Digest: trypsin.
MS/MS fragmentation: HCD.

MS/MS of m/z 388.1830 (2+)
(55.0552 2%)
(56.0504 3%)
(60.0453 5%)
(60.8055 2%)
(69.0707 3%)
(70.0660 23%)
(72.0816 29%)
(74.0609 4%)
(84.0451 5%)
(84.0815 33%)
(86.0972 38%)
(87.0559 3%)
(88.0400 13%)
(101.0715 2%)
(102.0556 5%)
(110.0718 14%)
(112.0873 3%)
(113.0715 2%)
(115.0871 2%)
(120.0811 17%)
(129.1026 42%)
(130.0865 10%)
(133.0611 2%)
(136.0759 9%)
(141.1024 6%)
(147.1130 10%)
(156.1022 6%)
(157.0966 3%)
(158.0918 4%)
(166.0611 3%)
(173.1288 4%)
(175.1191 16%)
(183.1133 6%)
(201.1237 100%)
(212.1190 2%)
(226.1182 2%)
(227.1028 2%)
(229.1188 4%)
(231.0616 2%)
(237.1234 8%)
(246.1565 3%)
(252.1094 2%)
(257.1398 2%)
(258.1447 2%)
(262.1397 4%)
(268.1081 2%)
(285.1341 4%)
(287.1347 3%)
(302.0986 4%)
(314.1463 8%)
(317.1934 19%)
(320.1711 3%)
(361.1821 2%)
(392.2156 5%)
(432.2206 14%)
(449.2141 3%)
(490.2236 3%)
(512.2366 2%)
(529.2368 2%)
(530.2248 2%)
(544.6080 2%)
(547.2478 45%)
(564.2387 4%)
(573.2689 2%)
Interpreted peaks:
86.0972: Imm-L/I
88.0400: a1
112.0873: Imm-R-NH3
158.0918: y1-NH3
175.1191: y1
201.1237: a2
229.1188: b2
231.0616: int(DD)
246.1565: y2
302.0986: int(DDA)
317.1934: y3
432.2206: y4
529.2368: y5-H2O
530.2248: y5-NH3
547.2478: y5
Matches:
  DIDDAAR (confidence 0.99)
Mods: none | Formula: C30H50N10O14 | Calculated monoisotopic mass: 774.3508 Da | Explained intensity: 46% | Cleavages seen: 5 of 6